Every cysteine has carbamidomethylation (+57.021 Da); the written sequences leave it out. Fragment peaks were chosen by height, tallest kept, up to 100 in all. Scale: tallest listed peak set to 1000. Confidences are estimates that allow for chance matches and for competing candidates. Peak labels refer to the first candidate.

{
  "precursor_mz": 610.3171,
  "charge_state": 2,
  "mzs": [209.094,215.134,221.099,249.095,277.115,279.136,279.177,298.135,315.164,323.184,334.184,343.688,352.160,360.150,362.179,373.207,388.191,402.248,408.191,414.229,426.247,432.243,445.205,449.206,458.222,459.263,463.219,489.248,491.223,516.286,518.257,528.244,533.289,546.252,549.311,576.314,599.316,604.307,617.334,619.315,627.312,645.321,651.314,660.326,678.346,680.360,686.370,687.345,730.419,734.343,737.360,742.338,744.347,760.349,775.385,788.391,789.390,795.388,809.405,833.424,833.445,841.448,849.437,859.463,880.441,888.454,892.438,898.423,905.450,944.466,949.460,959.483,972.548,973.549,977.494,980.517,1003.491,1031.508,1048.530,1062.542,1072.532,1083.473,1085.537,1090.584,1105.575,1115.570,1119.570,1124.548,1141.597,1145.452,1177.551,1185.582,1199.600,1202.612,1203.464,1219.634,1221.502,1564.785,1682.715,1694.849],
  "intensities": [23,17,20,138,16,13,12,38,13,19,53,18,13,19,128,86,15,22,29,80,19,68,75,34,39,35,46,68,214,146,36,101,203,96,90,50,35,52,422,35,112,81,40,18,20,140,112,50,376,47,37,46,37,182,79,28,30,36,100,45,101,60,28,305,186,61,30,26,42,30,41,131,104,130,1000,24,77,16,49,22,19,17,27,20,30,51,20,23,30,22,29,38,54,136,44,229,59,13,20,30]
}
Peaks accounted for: 315.164 [y3-H2O], 414.229 [y4-H2O], 432.243 [y4], 445.205 [int(PAEF)], 463.219 [int(FTVD)], 489.248 [y9^2+], 533.289 [y5], 546.252 [int(PAEFT)], 645.321 [int(PAEFTV)], 680.360 [y6], 687.345 [b6], 788.391 [b7], 809.405 [y7], 880.441 [y8], 959.483 [y9-H2O], 977.494 [y9], 1105.575 [y10], 1219.634 [precursor]
Match: NKPAEFTVDAK
Conf.: 0.99
Next best: none found
Bond coverage: 7 of 10 | Protein match: Filamin-A (Flna, Q8BTM8) | Position in protein: 690-700 | Measured neutral mass: 1218.620 Da | Cleavage: one end was not made by the enzyme

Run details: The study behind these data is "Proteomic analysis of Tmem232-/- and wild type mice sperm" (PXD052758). The specimen is from Mus musculus. Sample conditions: material: sperm from caudal epididymis; time: 8 weeks old; multiplexed genotypes: Tmem232 knockout and wild type. Proteins were cut into peptides with trypsin. Recorded on timsTOF Pro. Peaks come from MaxQuant's processed lists, in which most multiply charged fragments are given as 1+.